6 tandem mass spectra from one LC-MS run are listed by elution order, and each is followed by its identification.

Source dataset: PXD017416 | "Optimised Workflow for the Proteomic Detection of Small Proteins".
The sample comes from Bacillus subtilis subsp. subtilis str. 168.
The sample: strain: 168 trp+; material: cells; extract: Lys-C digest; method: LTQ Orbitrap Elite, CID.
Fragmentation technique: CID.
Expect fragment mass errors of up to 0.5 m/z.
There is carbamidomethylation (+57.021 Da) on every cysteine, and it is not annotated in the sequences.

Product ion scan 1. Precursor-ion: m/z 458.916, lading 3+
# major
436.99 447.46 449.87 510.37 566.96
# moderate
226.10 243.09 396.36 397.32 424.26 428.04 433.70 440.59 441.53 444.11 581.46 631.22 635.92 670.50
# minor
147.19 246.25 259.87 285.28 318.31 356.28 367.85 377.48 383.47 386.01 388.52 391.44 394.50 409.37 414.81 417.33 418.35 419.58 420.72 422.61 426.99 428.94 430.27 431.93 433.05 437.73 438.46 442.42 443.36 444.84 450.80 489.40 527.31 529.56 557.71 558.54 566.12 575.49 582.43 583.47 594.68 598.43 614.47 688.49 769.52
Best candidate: NQLTAITDASGRK
ID confidence: 98%
Other possibilities: none in contention
Backbone bonds with an ion: 4 of 12 | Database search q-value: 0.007
Assigned peaks: 147.19 = y1, 243.09 = b2, 356.28 = b3, 447.46 = y4, 510.37 = y10^2, 566.96 = y11^2

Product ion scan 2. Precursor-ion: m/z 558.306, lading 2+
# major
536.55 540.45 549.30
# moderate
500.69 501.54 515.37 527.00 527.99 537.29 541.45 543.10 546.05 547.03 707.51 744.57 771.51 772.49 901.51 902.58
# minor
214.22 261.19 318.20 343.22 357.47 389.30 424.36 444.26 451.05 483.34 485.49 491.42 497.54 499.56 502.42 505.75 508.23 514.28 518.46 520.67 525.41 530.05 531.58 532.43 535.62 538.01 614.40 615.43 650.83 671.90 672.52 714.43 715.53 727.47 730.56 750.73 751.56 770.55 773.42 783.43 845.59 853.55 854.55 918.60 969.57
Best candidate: VNGTEILAGNK
ID confidence: 99%
Other possibilities: none in contention
Backbone bonds with an ion: 9 of 10 | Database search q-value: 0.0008
Assigned peaks: 214.22 = b2, 261.19 = y2, 318.20 = y3, 389.30 = y4, 483.34 = b5-H2O, 549.30 = parent-H2O^2, 614.40 = b6, 615.43 = y6, 744.57 = y7, 770.55 = a8, 845.59 = y8, 902.58 = y9, 969.57 = b10

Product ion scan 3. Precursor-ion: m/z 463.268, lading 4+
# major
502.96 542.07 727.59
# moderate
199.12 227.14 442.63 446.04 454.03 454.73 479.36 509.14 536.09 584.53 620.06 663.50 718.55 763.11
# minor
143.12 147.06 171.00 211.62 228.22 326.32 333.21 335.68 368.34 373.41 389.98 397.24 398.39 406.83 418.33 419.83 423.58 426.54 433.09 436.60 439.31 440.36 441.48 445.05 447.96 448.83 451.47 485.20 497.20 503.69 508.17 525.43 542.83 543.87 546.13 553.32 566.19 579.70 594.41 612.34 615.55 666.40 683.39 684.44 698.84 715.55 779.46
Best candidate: LIVAGASAYPRTIDFKK
ID confidence: 99%
Other possibilities: none in contention
Backbone bonds with an ion: 7 of 16 | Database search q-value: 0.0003
Assigned peaks: 199.12 = a2, 227.14 = b2, 326.32 = b3, 333.21 = b8-H2O^2, 397.24 = b4, 454.03 = b5 or y7^2, 502.96 = y8^2, 509.14 = y14^3, 525.43 = b6, 536.09 = y15-H2O^3, 542.07 = y15^3, 584.53 = y9^2, 594.41 = b7-H2O, 620.06 = y10^2, 663.50 = y11^2, 683.39 = b8, 684.44 = b8 13C, 727.59 = y13^2, 763.11 = y14^2

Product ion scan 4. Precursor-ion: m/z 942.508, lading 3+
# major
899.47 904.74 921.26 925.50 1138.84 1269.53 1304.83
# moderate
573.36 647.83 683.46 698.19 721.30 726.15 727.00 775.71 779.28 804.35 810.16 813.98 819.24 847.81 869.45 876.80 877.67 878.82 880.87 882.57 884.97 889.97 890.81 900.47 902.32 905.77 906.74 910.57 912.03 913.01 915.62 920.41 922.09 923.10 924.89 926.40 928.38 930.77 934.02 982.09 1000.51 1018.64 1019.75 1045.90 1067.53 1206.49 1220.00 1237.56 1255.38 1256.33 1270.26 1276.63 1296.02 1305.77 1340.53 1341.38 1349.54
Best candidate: [-17.0265]-QRSGRIINVSSIVGVSGNPGQANYVAAK
ID confidence: 90%
Other possibilities: none in contention
Backbone bonds with an ion: 12 of 27 | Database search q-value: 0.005
Assigned peaks: 647.83 = b12^2, 721.30 = b22^3, 726.15 = b14^2, 775.71 = b15^2, 819.24 = b16^2, 904.74 = b18^2, 921.26 = y9, 922.09 = y9 13C, 1000.51 = y10-H2O, 1018.64 = y10, 1019.75 = y10 13C, 1045.90 = b21^2, 1220.00 = b24^2, 1269.53 = b25^2, 1276.63 = y13, 1304.83 = b26^2, 1340.53 = b27^2

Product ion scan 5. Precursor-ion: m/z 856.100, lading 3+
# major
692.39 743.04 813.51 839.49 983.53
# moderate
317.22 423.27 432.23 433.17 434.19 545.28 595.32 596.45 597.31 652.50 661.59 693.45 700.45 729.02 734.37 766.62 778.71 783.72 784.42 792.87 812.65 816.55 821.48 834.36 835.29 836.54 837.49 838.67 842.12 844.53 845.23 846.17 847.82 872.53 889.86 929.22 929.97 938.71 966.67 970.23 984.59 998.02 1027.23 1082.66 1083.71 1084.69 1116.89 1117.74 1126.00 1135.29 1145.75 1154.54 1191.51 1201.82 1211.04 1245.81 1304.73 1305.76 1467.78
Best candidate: QGLTYRGISSEEYVQYFLDGLK
ID confidence: 99%
Other possibilities: none in contention
Backbone bonds with an ion: 11 of 21 | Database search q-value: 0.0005
Assigned peaks: 317.22 = y3, 432.23 = y4, 545.28 = y5, 652.50 = b12-H2O^2, 661.59 = b12^2, 692.39 = y6, 693.45 = y6 13C, 743.04 = b13^2, 792.87 = b14^2, 813.51 = y21^3, 839.49 = y14^2, 872.53 = b8-NH3, 983.53 = y8, 984.59 = y8 13C, 1082.66 = y9, 1154.54 = b20^2, 1191.51 = y20^2, 1201.82 = b21-H2O^2, 1245.81 = y10

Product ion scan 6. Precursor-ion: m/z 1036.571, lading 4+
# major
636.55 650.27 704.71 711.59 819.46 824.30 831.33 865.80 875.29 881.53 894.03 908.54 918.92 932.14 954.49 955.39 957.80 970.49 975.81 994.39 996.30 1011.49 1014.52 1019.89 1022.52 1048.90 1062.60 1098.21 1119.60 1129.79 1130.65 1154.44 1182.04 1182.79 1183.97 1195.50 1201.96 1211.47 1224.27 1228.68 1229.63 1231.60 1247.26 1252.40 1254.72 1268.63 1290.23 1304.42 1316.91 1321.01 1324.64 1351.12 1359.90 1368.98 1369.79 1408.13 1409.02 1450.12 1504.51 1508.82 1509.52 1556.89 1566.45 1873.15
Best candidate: TLLAQTLARILNVPFAIADATSLTEAGYVGEDVENILLK
ID confidence: 90%
Other possibilities: none in contention
Backbone bonds with an ion: 7 of 38 | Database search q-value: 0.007
Assigned peaks: 704.71 = b13^2, 1011.49 = b19^2, 1129.79 = y10, 1130.65 = y10 13C, 1154.44 = y22^2, 1211.47 = y23^2, 1228.68 = y11, 1368.98 = y26^2, 1873.15 = y35^2